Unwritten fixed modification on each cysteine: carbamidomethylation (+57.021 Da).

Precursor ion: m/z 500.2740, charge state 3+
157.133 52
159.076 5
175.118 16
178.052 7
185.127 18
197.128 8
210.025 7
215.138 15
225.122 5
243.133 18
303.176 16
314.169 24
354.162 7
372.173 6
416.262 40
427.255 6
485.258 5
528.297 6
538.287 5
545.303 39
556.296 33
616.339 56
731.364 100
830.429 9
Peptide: AIELELVDAELQR (99%)
Modifications: none | Formula: C65H111N17O23 | Matched intensity: 95% | Species: Amycolatopsis mediterranei | Neutral mass: 1497.800 Da | Order not fixed by the main ion series: A1-I2
Peaks accounted for:
| m/z | ion |
|---|---|
| 157.133 | a2+ |
| 175.118 | y1+ |
| 185.127 | b2+ |
| 215.138 | int IE-CO |
| 225.122 | int IE-H2O |
| 243.133 | int IE |
| 303.176 | y2+ |
| 314.169 | b3+ |
| 354.162 | int ELE-H2O |
| 372.173 | int ELE |
| 416.262 | y3+ |
| 427.255 | b4+ |
| 485.258 | int IELE |
| 528.297 | a5+ |
| 538.287 | b5-H2O+ |
| 545.303 | y4+ |
| 556.296 | b5+ |
| 616.339 | y5+ |
| 731.364 | y6+ |
| 830.429 | y7+ |

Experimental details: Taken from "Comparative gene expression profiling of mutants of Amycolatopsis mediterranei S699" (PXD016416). The material is from Amycolatopsis mediterranei S699. The sample: material: cells. The digestion used trypsin. MS used: Q Exactive.